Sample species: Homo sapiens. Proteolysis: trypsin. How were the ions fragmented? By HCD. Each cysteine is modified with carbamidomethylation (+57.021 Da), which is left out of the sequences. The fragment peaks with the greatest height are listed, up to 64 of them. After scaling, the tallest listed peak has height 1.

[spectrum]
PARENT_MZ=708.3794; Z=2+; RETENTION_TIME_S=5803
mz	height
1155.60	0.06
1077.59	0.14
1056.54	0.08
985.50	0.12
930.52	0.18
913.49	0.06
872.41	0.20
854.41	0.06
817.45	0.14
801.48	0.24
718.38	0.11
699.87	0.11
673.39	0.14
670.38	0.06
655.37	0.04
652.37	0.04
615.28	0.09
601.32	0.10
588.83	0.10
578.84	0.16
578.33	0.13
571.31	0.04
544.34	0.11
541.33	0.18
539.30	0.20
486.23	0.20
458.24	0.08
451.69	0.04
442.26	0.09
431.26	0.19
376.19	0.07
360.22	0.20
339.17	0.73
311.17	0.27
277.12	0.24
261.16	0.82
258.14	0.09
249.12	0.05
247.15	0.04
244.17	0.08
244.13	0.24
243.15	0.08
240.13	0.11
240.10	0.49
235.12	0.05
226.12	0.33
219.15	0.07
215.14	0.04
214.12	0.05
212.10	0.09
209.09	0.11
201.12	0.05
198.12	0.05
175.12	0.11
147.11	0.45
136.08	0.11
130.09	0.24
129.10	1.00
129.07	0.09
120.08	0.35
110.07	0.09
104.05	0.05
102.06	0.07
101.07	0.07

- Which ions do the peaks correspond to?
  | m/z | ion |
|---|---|
| 147.11 | y1 +K |
| 261.16 | y2 +N |
| 360.22 | y3 +V |
| 431.26 | y4 +A |
| 544.34 | y5 +L |
| 673.39 | y6 +E |
| 801.48 | y7 +K |
| 930.52 | y8 +E |
| 1077.59 | y9 +F |
| 539.30 | y9(2+) |
| 588.83 | y10(2+) +V |
| 240.10 | b2 +[Gln->pyro-Glu]-QQ |
| 339.17 | b3 +V |
| 486.23 | b4 +F |
| 615.28 | b5 +E |
| 872.41 | b7 +KE |
| 985.50 | b8 +L |
| 1056.54 | b9 +A |
| 1155.60 | b10 +V |
| 129.10 | y1-18 |
| 130.09 | y1-17 |
| 243.15 | y2-18 |
| 244.13 | y2-17 |
| 655.37 | y6-18 |
| 913.49 | y8-17 |
| 854.41 | b7-18 |
| 212.10 | a2 |
| 311.17 | a3 |
| 458.24 | a4 |
| 699.87 | precursor-17(2+) |
| 214.12 | internal VN |
| 219.15 | internal VF-28 |
| 240.13 | internal EK-18 |
| 247.15 | internal VF |
| 249.12 | internal FE-28 |
| 258.14 | internal EK |
| 277.12 | internal FE |
| 376.19 | internal VFE |
| 442.26 | internal KELA |
| 101.07 | Q immonium |
| 102.06 | E immonium |
| 120.08 | F immonium |

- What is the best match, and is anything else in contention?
  [Gln->pyro-Glu]-QQVFEKELAVNK
Assignment confidence: 99%
Other contenders: none

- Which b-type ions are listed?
  b2, b3, b4, b5, b7, b8, b9 and b10.